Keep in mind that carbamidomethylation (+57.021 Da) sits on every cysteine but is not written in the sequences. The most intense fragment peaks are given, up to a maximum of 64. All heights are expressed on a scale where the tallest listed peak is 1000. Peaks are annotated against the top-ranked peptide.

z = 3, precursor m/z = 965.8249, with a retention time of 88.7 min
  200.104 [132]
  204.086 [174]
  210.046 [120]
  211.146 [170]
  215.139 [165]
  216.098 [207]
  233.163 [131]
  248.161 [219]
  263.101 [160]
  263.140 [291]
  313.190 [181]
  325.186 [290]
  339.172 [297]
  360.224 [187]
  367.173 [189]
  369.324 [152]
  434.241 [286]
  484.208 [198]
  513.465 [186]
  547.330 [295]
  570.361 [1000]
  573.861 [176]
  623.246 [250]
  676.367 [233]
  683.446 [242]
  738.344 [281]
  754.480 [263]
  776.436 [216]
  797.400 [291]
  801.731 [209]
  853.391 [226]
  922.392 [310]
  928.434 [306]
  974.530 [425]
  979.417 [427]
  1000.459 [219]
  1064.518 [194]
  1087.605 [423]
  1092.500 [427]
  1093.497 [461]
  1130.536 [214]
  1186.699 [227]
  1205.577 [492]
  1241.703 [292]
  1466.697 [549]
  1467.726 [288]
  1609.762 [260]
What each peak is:
360.224,y3
570.361,y5
683.446,y6
754.480,y7
1241.703,y11
623.246,b5
922.392,b8
979.417,b9
1092.500,b10
1205.577,b11
313.190,int. IQA
325.186,int. PLN
1093.497,b10 M+1
Assignment: [+42.0106]-ADQEHIDAGLLSTNFDMIQALPLNVK
Confidence in the match: very likely, 90%
Mods: acetylation on the N-terminus
Elemental formula: C127H203N33O42S
Calculated mass: 2894.4484 Da
Mass error: +1.5 ppm
Bond coverage: 10 of 25
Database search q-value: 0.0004

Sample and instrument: The peptides come from proteins digested with trypsin. The technique used to fragment the peptides was HCD.